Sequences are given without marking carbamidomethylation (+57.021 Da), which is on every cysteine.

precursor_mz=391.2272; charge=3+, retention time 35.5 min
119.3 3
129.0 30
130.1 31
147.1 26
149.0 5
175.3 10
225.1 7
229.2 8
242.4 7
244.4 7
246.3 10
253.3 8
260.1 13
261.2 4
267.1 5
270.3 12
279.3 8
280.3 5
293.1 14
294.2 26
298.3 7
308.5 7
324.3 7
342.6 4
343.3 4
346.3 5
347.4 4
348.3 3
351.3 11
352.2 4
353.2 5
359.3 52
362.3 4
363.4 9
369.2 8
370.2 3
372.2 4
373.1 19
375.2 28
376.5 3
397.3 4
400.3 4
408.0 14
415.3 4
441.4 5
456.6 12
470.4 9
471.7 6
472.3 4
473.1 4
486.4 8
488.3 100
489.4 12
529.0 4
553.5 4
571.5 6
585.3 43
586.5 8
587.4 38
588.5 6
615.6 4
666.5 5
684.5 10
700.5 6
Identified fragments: 488.3 b5; 359.3 b4 or y3; 585.3 y5; 587.4 b6; 294.2 b6(2+); 293.1 y5(2+); 489.4 b5 iso1; 175.3 y1; 246.3 y2; 684.5 y6; 229.2 y2-17; 586.5 y5 iso1; 700.5 b7; 588.5 b6 iso1
Matches:
* TGAEEVLLLAR | 0.90
* IREGEVEVLK | 0.05
Different peptides fit this precursor.
Molecular formula: C51H90N14O17 | Monoisotopic mass: 1170.6608 Da | Mass error: -0.9 ppm | Matched intensity: 46% | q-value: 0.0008 | Source protein: Low-density lipoprotein receptor-related protein 5 (Lrp5, Q91VN0) | Location: 337-347 | Organism: Mus musculus | Observed mass: 1170.660 Da

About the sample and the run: The sample originates from Mus musculus. Protease: trypsin. The instrument in this experiment was LTQ Orbitrap Elite; ions were fragmented by CID. Fragments were measured at unit resolution, so match them within 0.5 m/z.